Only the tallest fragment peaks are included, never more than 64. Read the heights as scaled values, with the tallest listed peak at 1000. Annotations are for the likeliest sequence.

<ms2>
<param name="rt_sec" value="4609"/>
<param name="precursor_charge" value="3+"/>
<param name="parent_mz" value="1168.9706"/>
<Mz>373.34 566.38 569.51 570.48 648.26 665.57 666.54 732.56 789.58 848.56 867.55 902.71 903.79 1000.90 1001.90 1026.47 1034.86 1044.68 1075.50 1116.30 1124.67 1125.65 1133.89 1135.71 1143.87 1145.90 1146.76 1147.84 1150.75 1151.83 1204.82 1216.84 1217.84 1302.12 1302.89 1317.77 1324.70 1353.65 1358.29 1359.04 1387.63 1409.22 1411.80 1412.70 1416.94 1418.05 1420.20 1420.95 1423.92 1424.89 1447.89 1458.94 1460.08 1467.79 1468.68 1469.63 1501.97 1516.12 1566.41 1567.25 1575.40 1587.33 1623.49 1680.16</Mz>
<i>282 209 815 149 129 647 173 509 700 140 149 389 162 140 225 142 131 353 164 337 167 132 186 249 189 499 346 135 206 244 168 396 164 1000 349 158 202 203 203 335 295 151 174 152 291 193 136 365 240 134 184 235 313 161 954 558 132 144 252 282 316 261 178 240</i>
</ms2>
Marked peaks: 373.34 y3; 569.51 y5; 732.56 y6; 789.58 y7; 902.71 y8; 1145.90 y10; 1216.84 y11; 1416.94 y13; 1516.12 y14; 1420.95 y27 2+; 1575.40 y30 2+; 566.38 b6; 665.57 b7; 1204.82 b13; 1317.77 b14; 1302.12 b26 2+; 1359.04 b27 2+; 1387.63 b28 2+; 1468.68 b29 2+; 1623.49 b32 2+; 1460.08 b29-H2O 2+; 1567.25 b31 2+ or y30-NH3 2+; 1680.16 b33 2+ or y33-H2O 2+; 570.48 y5 isotope; 666.54 b7 isotope; 903.79 y8 isotope; 1146.76 y10 isotope; 1217.84 y11 isotope; 1418.05 y13 isotope
Best hit: QAGVPIVPGSQGIIEN(+0.98)VEEAVSLANEIGYPVIIK - 0.25; or QAGVPIVPGSQGIIENVEEAVSLANEIGYPVIIK picked at isotope +1 - 0.20; or QAGVPIVPGSQ(+0.98)GIIENVEEAVSLANEIGYPVIIK - 0.15; or Q(+0.98)AGVPIVPGSQGIIENVEEAVSLANEIGYPVIIK - 0.10; or something else - 0.30

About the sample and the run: Source species: Bacillus subtilis subsp. subtilis str. 168. Experimental condition: strain: 168 trp+; material: cells (intracellular proteins); extract: Lys-C digest; method: LTQ Orbitrap Elite, CID. Precursors were fragmented using CID. Fragment tolerance: 0.5 m/z.